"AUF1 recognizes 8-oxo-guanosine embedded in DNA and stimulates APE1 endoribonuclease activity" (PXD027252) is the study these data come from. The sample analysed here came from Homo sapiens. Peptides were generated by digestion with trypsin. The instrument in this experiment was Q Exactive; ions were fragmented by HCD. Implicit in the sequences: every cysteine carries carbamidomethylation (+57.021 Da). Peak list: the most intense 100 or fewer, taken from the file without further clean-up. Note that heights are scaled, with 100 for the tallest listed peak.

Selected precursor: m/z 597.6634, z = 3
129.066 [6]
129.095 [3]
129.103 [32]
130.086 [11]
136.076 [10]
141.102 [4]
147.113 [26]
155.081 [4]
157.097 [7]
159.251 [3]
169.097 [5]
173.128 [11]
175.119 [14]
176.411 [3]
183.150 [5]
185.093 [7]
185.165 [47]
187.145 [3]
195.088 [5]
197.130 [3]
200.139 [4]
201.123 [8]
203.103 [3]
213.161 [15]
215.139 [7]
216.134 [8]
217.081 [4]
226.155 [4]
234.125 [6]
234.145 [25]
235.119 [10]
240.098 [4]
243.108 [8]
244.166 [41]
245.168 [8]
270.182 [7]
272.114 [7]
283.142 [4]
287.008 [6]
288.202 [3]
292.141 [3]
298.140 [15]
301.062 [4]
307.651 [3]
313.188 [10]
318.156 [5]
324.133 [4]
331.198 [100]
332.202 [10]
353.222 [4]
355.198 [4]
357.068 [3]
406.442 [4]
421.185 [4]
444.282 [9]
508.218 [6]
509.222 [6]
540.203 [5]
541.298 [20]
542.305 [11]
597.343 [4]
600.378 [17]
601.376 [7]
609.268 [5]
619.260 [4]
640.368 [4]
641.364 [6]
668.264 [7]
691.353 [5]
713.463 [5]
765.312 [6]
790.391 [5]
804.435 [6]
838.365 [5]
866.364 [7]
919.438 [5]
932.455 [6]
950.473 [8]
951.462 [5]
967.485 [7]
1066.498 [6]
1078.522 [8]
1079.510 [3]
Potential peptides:
1) LVTPHGESEQIGVIPSK [99%]
Monoisotopic mass: 1789.9574 Da; Precursor error: +6.1 ppm; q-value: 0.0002; Protein match: Disks large homolog 3 (DLG3, Q92796); Protein's organism: Homo sapiens; Measured neutral mass: 1789.968 Da; Order not fixed by the main ion series: L1-V2, T3-E9, G12-V13
Ions assigned: 129.103 y1-H2O, 130.086 y1-NH3, 147.113 y1, 157.097 y3-H2O++, 173.128 internal VT-CO, 185.093 internal PS, 185.165 a2, 195.088 internal HG, 201.123 internal VT, 213.161 b2, 216.134 y2-H2O, 217.081 internal ES, 234.145 y2, 235.119 internal PH, 270.182 internal IGV, 292.141 internal PHG, 313.188 y3-H2O, 324.133 internal HGE, 331.198 y3, 332.202 y3 13C, 421.185 internal PHGE, 444.282 y4, 508.218 internal PHGES, 600.378 y6, 601.376 y6 13C, 713.463 y7, 932.455 b9-H2O, 950.473 b9, 1078.522 b10